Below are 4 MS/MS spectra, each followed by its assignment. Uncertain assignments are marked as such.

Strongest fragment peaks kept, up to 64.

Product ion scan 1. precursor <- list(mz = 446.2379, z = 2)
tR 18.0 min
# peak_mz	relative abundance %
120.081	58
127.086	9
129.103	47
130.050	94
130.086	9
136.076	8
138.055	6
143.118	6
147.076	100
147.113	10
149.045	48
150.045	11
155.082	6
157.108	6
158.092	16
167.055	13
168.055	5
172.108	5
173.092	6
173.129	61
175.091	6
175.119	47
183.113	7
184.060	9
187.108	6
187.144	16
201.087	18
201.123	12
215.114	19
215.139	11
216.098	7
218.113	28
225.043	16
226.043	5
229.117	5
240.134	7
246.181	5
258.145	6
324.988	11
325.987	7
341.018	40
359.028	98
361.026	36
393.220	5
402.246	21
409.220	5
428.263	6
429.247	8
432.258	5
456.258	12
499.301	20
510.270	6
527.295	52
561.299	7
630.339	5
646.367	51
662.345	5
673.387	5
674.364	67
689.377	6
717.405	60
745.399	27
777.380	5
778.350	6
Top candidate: LRQEFAQ [leaning]
Labelled peaks: 120.081: Imm-F; 130.050: y1-NH3; 147.076: y1; 201.087: y2-NH3; 218.113: y2; 499.301: a4; 510.270: b4-NH3; 527.295: b4; 646.367: a5; 674.364: b5; 717.405: a6; 745.399: b6

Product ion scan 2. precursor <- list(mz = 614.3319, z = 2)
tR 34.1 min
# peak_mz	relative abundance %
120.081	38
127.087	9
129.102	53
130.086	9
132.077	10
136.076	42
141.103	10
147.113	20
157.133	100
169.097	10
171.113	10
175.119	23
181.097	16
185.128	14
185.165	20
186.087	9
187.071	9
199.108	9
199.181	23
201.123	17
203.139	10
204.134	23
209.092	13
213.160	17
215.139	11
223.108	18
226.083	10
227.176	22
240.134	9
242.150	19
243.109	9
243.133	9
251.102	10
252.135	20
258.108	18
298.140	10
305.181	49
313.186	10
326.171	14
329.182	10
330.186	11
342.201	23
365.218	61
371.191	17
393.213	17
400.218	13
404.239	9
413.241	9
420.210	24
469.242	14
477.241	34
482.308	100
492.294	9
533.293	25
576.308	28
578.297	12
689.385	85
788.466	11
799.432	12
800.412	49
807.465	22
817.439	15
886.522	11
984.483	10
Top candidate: EPAIQGVLDTGK [confident]
Chemical formula: C53H90N14O19
Theoretical neutral mass: 1226.6507 Da
Cleavages seen: 8 of 11
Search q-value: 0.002
From protein: Spectrin alpha chain, non-erythrocytic 1 (Sptan1, P16546)
Order not fixed by the main ion series: E1-A3, G6-V7
Labelled peaks: 129.102: y1-H2O; 130.086: y1-NH3; 147.113: y1; 199.108: a2; 204.134: y2; 209.092: b2-H2O; 298.140: b3; 305.181: y3; 313.186: int(AIQ); 393.213: b4-H2O; 400.218: y8-H2O²⁺; 420.210: y4; 533.293: y5; 578.297: b6-H2O; 689.385: y7; 799.432: y8-H2O; 800.412: y8-NH3; 817.439: y8

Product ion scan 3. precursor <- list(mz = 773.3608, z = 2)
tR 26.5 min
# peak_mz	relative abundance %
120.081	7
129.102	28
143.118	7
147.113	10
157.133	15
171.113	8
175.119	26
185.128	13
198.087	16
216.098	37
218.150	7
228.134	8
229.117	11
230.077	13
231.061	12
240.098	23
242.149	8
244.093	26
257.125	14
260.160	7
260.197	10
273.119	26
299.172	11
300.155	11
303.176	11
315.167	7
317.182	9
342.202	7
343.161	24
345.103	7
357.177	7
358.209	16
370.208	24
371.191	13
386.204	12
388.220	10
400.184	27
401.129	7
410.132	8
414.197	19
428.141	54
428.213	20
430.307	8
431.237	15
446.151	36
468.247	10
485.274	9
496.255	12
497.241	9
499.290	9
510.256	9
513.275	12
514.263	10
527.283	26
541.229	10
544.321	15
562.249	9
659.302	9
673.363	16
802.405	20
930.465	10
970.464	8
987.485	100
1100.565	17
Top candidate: DDNTIGQEEIQQR [confident]
Chemical formula: C61H100N20O27
Theoretical neutral mass: 1544.7067 Da
Cleavages seen: 11 of 12
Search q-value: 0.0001
From protein: Spectrin alpha chain, non-erythrocytic 1 (Sptan1, P16546)
Order not fixed by the main ion series: none
Labelled peaks: 175.119: y1; 231.061: b2; 299.172: int(IGQ); 303.176: y2; 345.103: b3; 370.208: int(IQQ); 371.191: int(EIQ); 386.204: int(NTIG); 428.141: b4-H2O; 428.213: int(IGQE); 431.237: y3; 446.151: b4; 541.229: b5-H2O; 544.321: y4; 673.363: y5; 802.405: y6; 930.465: y7; 970.464: y8-NH3; 987.485: y8; 1100.565: y9

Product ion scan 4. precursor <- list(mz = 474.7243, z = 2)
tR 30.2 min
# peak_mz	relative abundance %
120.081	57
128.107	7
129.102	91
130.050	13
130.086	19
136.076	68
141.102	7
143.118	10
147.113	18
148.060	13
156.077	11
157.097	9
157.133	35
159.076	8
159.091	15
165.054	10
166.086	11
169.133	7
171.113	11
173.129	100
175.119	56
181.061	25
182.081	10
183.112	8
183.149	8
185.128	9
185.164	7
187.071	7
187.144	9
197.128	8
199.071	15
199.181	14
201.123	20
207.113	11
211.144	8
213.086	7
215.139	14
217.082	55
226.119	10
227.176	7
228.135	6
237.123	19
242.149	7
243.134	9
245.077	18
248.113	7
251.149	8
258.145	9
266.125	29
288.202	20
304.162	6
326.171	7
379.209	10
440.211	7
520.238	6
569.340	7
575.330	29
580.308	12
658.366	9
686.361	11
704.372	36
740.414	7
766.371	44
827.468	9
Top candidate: DEETWIR [fairly confident]
Chemical formula: C41H61N11O15
Theoretical neutral mass: 947.4349 Da
Cleavages seen: 4 of 6
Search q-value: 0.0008
From protein: Spectrin alpha chain, non-erythrocytic 1 (Sptan1, P16546)
Order not fixed by the main ion series: D1-E2, T4-W5
Labelled peaks: 159.091: Imm-W; 175.119: y1; 217.082: a2; 245.077: b2; 288.202: y2; 575.330: y4; 686.361: y5-H2O; 704.372: y5

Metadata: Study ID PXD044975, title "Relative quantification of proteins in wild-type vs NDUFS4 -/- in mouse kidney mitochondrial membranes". In terms of species, the sample is from Mus musculus. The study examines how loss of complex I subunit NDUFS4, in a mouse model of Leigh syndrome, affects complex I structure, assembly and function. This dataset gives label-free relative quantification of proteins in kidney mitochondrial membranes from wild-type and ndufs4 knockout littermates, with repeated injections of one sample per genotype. Enzyme: trypsin. Mass spectrometer Q Exactive HF, fragmentation HCD.